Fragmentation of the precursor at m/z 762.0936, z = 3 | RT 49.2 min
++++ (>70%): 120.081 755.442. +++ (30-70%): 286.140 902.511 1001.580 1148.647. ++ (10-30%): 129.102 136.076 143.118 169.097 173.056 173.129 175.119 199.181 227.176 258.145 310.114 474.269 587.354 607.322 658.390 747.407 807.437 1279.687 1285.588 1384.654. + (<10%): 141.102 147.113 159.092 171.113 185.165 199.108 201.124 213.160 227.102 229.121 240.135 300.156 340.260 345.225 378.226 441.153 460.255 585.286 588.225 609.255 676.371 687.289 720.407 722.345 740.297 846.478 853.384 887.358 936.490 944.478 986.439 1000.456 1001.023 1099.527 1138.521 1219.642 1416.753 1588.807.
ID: LLLVVDPMLATGGSAVAAVDMLK (90%)
Molecular formula: C102H178N24O30S2; Calculated mass: 2283.2582 Da; Backbone bonds with an ion: 7 of 22; Measured neutral mass: 2283.259 Da; Residues the ladder does not order: V4-A10, T11-A15, A18-L22
Peak annotations: y1-18 at 129.102; y1 at 147.113; a2 at 199.181; b2 at 227.176; b3 at 340.260; y6 at 676.371; y7 at 747.407; y8 at 846.478; y13 at 1219.642
Apparently also in the isolation window: DGLLDAIGDHMFVFPAIEVAR, 3+, precursor 762.72. Ions: b2 at 173.056; y1 at 175.119; b3 at 286.140; y3 at 345.225; y4 at 474.269; b6 at 585.286; y5 at 587.354; y6 at 658.390; y7 at 755.442; y8 at 902.511; y9 at 1001.580; b11 at 1138.521; y10 at 1148.647; y11 at 1279.687; b12 at 1285.588; b13 at 1384.654; y12 at 1416.753

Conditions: Enzymatic digestion was performed using trypsin. Fragmentation was carried out by HCD, with Q Exactive HF as the instrument.